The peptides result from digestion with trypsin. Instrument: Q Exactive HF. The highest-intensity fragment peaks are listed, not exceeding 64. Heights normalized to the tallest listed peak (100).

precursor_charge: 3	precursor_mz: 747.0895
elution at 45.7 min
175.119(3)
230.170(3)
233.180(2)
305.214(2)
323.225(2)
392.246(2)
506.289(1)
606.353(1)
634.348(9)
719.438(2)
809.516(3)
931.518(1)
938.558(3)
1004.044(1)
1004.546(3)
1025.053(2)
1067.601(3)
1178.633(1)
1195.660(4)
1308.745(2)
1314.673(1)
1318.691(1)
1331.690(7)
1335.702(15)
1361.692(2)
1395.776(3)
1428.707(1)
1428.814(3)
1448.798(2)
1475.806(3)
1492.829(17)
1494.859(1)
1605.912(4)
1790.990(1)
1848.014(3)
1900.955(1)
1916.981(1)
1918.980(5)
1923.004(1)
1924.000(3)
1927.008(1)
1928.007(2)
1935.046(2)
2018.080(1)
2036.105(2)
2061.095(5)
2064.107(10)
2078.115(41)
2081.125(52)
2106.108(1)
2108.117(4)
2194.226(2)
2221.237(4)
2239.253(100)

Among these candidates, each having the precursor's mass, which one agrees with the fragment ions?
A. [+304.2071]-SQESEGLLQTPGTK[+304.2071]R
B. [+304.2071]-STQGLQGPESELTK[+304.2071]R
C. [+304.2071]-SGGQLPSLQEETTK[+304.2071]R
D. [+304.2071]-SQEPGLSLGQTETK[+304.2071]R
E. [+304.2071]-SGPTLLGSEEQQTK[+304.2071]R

C.

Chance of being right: 0.99
Assigned peaks: 175.119 (y(1)), 305.214 (cleaved tag), 392.246 (b(1)), 506.289 (b(3)), 606.353 (a(4)), 634.348 (b(4)), 809.516 (y(4)), 931.518 (b(7)), 938.558 (y(5)), 1067.601 (y(6)), 1178.633 (y(7)-NH3), 1195.660 (y(7)), 1308.745 (y(8)), 1395.776 (y(9)), 1475.806 (y(10)-NH3), 1492.829 (y(10)), 1605.912 (y(11)), 1790.990 (y(13)), 1848.014 (y(14)), 2239.253 (p)